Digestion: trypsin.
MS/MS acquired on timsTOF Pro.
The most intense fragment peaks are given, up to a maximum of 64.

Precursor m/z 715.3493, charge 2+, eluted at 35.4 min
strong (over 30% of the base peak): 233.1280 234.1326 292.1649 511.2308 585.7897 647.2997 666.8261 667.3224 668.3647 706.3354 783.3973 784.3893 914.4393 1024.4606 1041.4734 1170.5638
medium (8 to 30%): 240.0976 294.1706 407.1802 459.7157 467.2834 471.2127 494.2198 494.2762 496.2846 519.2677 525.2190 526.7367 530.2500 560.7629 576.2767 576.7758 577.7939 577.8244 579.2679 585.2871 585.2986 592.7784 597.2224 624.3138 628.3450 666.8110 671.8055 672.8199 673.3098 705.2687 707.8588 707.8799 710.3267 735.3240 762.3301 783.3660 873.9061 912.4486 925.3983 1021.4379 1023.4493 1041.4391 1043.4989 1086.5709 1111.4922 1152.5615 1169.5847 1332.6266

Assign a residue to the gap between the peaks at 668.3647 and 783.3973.
The gap amounts to 115.0326; the matching residue is aspartate (D) at residue mass 115.0269.

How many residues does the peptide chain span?
Length: 12 residues.

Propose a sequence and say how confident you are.
PYKEEDATSYVK
Chance of being right: 0.99

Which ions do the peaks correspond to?
y4 (496.2846) | y6 (668.3647) | y7 (783.3973) | y8 (912.4486) | y9 (1041.4734) | y10 (1169.5847) | y10++ (585.2871) | y11 (1332.6266) | y11++ (666.8261) | b5 (647.2997) | b6 (762.3301) | b9 (1021.4379) | b9++ (511.2308) | y9-H2O (1023.4493) | y9-NH3 (1024.4606) | y10-NH3 (1152.5615) | y10-H2O++ (576.2767) | y10-NH3++ (576.7758) | a2 (233.1280) | prec-H2O++ (706.3354)

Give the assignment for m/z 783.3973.
The peak at m/z 783.3973 is y7: the last 7 residues (DATSYVK), charge 1+.

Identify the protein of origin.
cAMP-dependent protein kinase regulatory subunit (EDS130_LOCUS24150, A0A814UMN8, Adineta ricciae), residues 134 to 145 (shared; other genes: 10).

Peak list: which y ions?
y4, y6, y7, y8, y9, y10 and y11.

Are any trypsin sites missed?
1 left uncut: after K3.